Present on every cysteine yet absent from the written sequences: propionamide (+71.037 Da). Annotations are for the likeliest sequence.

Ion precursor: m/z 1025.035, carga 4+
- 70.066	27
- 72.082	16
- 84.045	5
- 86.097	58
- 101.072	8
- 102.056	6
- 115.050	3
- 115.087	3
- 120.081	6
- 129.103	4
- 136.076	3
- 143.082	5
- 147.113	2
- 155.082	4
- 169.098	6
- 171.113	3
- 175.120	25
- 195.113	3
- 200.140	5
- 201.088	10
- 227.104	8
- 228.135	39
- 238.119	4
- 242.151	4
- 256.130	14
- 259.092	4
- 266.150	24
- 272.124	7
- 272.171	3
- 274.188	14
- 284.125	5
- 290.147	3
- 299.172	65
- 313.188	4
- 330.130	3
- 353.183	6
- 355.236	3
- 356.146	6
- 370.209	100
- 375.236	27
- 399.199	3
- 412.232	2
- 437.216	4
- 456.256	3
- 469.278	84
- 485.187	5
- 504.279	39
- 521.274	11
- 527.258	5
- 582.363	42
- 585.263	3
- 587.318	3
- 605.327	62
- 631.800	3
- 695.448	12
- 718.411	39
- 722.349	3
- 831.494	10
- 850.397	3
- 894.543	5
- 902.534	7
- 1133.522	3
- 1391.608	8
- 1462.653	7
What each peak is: 370.209 b4+; 469.278 b5+; 299.172 b3+; 605.327 y5+; 86.097 imm. L/I; 582.363 b6+; 228.135 b2+; 718.411 y6+; 504.279 y4+; 375.236 y3+; 70.066 imm. P; 175.120 y1+; 266.150 int PPA; 72.082 imm. V; 274.188 y2+; 256.130 int PAS; 695.448 b7+; 521.274 int PASPPA; 201.088 int EA; 831.494 y7+; 227.104 int PE; 101.072 imm. Q; 272.124 int EAA; 902.534 y8+; 102.056 imm. E; 169.098 int PA; 356.146 int PEE; 353.183 int PASP; 84.045 imm. E-H2O; 284.125 int GPE; 485.187 int PEEE; 894.543 b9+; 200.140 a2+; 143.082 int AA; 238.119 int PAS-H2O; 259.092 int EE; 242.151 int LQ; 155.082 int GP; 313.188 int LQA; 115.050 b1+; 171.113 int AV; 195.113 int PP; 585.263 int PSGSQQ; 355.236 int LLQ; 330.130 int EEA; 456.256 int ALDR; 115.087 int AA-CO; 412.232 int RPAS
Candidate peptides: {"(carb)-ALAAVLLQALDRPASPPAPSGSQQGPEEEAAEALLTETVR": "40%", "other": "60%"}
Neutral mass: 4096.111 Da

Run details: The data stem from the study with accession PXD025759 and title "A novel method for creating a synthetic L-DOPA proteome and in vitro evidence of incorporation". The sample was prepared from Homo sapiens. The sample: strain: SH-SY5Y; material: cell lysate tryptic digest (pooled, untreated cells); treatment: none (unconverted control digest); dose: none. Digest: trypsin. Data acquired on Q Exactive.